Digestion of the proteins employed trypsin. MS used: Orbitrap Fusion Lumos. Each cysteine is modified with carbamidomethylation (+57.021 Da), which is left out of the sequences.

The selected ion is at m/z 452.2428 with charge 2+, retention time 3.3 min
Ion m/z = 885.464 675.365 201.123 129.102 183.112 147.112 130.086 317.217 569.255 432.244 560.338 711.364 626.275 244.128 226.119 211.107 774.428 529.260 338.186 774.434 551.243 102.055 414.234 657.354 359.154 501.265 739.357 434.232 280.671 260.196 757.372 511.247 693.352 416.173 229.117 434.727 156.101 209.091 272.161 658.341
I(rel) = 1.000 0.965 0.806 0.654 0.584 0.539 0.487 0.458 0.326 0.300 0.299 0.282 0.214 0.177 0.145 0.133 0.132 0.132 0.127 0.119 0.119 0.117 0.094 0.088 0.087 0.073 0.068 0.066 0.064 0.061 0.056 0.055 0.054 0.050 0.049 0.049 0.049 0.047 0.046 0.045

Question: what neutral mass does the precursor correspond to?
902.471 Da; that is (m/z − 1.00728) times 2.

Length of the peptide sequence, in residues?
It has 8 residues.

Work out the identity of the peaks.
147.112	y1 +K
260.196	y2 +L
317.217	y3 +G
432.244	y4 +D
560.338	y5 +K
280.671	y5++
675.365	y6 +D
338.186	y6++
774.434	y7 +V
229.117	b2 +EV
757.372	b7
129.102	y1-H2O
130.086	y1-NH3
414.234	y4-H2O
272.161	y5-NH3++
657.354	y6-H2O
658.341	y6-NH3
211.107	b2-H2O
569.255	b5-H2O
626.275	b6-H2O
739.357	b7-H2O
102.055	a1
201.123	a2
244.128	int(DK)
359.154	int(DKD)
416.173	int(DKDG)

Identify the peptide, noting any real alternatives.
#1 EVDKDGLK, near certain, 99%

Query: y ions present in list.
y1, y2, y3, y4, y5, y6 and y7.

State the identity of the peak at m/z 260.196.
The signal at m/z 260.196 is annotated y2: the last 2 residues (LK), charge 1+.